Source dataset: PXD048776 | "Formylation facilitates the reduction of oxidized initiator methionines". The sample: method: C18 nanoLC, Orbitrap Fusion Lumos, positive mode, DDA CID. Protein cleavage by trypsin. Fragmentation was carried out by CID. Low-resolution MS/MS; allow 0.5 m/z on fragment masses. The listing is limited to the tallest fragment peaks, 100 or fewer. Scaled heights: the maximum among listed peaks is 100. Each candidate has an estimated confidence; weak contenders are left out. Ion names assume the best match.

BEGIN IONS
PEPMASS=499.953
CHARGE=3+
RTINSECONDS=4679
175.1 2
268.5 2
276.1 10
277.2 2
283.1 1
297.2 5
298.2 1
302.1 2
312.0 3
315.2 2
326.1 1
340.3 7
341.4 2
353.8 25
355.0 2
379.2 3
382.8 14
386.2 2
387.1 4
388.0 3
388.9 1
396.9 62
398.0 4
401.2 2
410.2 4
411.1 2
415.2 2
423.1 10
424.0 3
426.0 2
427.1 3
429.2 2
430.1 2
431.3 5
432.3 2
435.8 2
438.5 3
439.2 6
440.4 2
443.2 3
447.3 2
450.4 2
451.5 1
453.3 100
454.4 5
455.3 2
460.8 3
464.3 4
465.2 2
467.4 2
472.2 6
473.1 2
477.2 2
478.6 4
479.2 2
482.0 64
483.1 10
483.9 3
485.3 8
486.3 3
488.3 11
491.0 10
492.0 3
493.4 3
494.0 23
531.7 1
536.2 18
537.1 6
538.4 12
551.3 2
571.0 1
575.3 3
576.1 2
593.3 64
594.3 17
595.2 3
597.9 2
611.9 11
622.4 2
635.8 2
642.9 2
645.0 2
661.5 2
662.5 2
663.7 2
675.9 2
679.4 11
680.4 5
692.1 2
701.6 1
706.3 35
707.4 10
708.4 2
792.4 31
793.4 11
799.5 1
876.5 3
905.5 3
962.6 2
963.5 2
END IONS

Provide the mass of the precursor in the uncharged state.
Take the m/z, subtract 1.00728, multiply what remains by 3, and you get 1496.837 Da.

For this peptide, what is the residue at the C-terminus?
That is arginine (R).

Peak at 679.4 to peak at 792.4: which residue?
The spacing of 113.0 matches leucine or isoleucine (L/I), whose residue mass is 113.1.

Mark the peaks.
| m/z | ion |
|---|---|
| 276.1 | y2 +TR |
| 423.1 | y3 +M(ox) |
| 536.2 | y4 +L |
| 593.3 | y5 +G |
| 706.3 | y6 +I |
| 353.8 | y6²⁺ |
| 410.2 | y7²⁺ +I |
| 876.5 | y8 +G |
| 622.4 | b6 |
| 679.4 | b7 +G |
| 340.3 | b7²⁺ |
| 792.4 | b8 +I |
| 396.9 | b8²⁺ |
| 905.5 | b9 +I |
| 453.3 | b9²⁺ |
| 962.6 | b10 +G |
| 482.0 | b10²⁺ |
| 538.4 | b11²⁺ +L |
| 611.9 | b12²⁺ +M(ox) |
| 575.3 | y5-H2O |
| 379.2 | b4-H2O |
| 424.0 | y3+i |
| 537.1 | y4+i |
| 594.3 | y5+i |
| 680.4 | b7+i |
| 707.4 | y6+i |
| 793.4 | b8+i |

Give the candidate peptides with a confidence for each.
PLSVPQGIIGLM(ox)TR
Estimated confidence: secure, 99%
Runners-up: none found

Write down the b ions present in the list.
b6, b7, b8, b9, b10, b11 and b12.